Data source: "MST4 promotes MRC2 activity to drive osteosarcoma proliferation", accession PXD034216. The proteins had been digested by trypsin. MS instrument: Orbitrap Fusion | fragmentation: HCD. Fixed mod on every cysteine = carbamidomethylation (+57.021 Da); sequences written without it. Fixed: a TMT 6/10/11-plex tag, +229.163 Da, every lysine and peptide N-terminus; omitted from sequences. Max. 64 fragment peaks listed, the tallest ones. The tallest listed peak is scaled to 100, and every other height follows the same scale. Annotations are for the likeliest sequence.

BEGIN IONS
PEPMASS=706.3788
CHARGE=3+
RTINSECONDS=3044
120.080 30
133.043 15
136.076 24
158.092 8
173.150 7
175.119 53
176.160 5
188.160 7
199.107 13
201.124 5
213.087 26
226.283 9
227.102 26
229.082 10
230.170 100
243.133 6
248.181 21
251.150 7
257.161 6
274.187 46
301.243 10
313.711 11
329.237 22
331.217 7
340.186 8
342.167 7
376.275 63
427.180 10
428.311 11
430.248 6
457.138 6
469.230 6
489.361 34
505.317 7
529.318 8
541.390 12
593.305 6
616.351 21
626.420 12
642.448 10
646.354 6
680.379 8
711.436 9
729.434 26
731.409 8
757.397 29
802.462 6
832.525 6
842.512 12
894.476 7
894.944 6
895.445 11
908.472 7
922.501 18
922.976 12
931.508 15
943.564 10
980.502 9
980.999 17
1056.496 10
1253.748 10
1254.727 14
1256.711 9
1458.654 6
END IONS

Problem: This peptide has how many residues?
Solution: It contains 15 residues.

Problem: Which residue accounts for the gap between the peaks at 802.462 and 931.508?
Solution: A gap of 129.046 fits glutamate (E), residue mass 129.043.

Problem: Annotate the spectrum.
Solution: 133.043: imm C(cam), 158.092: y1-NH3, 175.119: y1, 230.170: intact tag, 257.161: y2-NH3, 274.187: y2, 301.243: a1, 329.237: b1, 541.390: b3, 757.397: y6, 802.462: b5, 894.944: y14²⁺, 895.445: y14²⁺ isotope, 931.508: b6, 1056.496: y8-NH3, 1458.654: y11-NH3

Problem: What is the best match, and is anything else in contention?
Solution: VVLTCELCRPWAEVR [0.99]

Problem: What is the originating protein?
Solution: Obscurin-like protein 1 (OBSL1, O75147), residues 916 to 930.